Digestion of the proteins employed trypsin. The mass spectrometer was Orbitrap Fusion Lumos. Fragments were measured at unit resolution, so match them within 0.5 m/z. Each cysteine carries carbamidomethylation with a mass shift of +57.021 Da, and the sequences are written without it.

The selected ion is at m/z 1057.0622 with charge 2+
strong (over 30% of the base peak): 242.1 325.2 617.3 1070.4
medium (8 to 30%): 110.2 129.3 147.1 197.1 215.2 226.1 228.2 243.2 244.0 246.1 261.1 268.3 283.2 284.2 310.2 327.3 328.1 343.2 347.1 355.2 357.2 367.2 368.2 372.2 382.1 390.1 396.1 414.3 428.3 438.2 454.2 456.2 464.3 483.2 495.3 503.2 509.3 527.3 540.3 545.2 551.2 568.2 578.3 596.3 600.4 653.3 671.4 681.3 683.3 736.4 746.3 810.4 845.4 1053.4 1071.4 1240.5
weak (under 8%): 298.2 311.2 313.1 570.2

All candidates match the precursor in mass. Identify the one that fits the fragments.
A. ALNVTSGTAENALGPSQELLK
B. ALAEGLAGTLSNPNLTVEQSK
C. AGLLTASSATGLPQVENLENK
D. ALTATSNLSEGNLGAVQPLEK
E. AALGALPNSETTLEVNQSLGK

Option C: AGLLTASSATGLPQVENLENK.

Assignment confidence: high, 99%
Peak annotations: 147.1 -> y1; 242.1 -> b3; 261.1 -> y2; 327.3 -> a4; 355.2 -> b4; 390.1 -> y3; 428.3 -> a5; 438.2 -> b5-H2O; 456.2 -> b5; 503.2 -> y4; 509.3 -> b6-H2O; 527.3 -> b6; 596.3 -> b7-H2O; 617.3 -> y5; 671.4 -> y12²⁺; 683.3 -> b8-H2O; 746.3 -> y6; 845.4 -> y7; 1053.4 -> y9-NH3; 1070.4 -> y9; 1071.4 -> y9 isotope; 1240.5 -> y11